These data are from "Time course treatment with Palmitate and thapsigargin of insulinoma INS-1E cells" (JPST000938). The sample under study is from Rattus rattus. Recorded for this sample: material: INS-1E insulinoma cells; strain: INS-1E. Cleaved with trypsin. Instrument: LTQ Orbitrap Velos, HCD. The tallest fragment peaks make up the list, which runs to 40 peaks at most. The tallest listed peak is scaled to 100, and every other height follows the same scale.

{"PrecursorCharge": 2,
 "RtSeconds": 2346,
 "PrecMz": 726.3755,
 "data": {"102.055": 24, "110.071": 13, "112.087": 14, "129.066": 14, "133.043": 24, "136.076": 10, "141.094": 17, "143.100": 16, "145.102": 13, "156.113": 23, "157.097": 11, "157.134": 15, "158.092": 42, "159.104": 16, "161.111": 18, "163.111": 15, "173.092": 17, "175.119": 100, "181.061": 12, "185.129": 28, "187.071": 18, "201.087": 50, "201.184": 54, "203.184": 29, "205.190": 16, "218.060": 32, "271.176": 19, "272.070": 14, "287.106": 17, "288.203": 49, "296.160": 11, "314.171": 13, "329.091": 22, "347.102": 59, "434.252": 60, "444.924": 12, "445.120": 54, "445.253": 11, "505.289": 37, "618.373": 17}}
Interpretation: (itraq8)-EALAEC(cam)GELR (confidence 0.99)
Precursor mass error: -2.0 ppm; Share of listed intensity explained: 47%; Order not fixed by the main ion series: A4-E8
Ion assignments:
175.119 y1
288.203 y2
434.252 b1
505.289 b2
618.373 b3
158.092 y1-NH3
271.176 y2-NH3
296.160 int(LAE-H2O)
314.171 int(LAE)
329.091 int(EC(cam)G-H2O)
347.102 int(EC(cam)G)
102.055 E immonium
112.087 R-NH3 immonium
133.043 C(cam) immonium